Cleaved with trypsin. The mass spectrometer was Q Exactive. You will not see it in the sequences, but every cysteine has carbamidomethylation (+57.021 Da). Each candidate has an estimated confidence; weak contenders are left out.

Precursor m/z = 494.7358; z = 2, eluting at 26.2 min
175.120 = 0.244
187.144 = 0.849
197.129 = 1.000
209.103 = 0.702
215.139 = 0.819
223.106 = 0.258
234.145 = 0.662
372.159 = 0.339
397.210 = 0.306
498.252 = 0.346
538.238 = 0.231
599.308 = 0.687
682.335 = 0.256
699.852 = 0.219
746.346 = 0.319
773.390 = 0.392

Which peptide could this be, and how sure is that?
ELM(ox)TTYSK (99%)

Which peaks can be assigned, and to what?
234.145: y2 | 397.210: y3 | 498.252: y4 | 599.308: y5 | 746.346: y6 | 372.159: b3-18 | 215.139: a2

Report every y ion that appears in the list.
y2, y3, y4, y5 and y6.

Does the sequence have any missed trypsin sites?
No.

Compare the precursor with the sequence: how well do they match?
The mass error is -1.3 ppm, as the calculated m/z is 494.7364.

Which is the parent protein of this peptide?
60S acidic ribosomal protein P0 (THAPSDRAFT_25812, B8CG46, Thalassiosira pseudonana), residues 17 to 24.